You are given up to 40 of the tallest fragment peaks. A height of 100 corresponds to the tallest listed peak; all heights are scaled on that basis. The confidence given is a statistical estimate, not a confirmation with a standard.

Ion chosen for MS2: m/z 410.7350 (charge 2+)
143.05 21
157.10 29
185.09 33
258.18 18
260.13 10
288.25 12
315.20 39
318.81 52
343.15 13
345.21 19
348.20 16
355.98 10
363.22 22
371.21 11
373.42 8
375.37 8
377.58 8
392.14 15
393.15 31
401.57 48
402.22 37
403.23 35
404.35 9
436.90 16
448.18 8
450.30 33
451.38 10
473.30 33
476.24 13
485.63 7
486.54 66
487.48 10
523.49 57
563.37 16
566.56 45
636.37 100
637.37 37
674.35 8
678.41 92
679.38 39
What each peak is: a2 or y1-H2O (157.10), b2 (185.09), y6++ (318.81), y3 (345.21), b3 (348.20), y7++ (375.37), precursor-H2O++ (401.57), y5 (473.30), b5 (476.24), y6 (636.37), y6 M+1 (637.37)
Ranked matches:
  ALYGAIGR - 0.95
Formula: C37H61N11O10 | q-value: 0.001 | Protein: Uncharacterized protein (CHLRE_03g193550v5, A8IWI1) | Residues: 179-186 | Protein's organism: Chlamydomonas reinhardtii | Residues the ladder does not order: G4-A5, I6-R8

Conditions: Organism(s): Chlamydomonas reinhardtii. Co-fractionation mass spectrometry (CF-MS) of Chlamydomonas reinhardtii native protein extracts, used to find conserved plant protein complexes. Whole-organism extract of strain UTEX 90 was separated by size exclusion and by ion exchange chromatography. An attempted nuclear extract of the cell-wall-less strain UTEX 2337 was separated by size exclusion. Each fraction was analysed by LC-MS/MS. Sample details: run type: fraction series; strain: UTEX 2337 (cell wall-less); material: whole cells; extract: nuclear extract (CelLytic PN kit); method: size exclusion fractionation (BioSep-SEC-s4000), Orbitrap Fusion; fraction: 34. Protease used: trypsin. Low-resolution MS/MS; allow 0.5 m/z on fragment masses.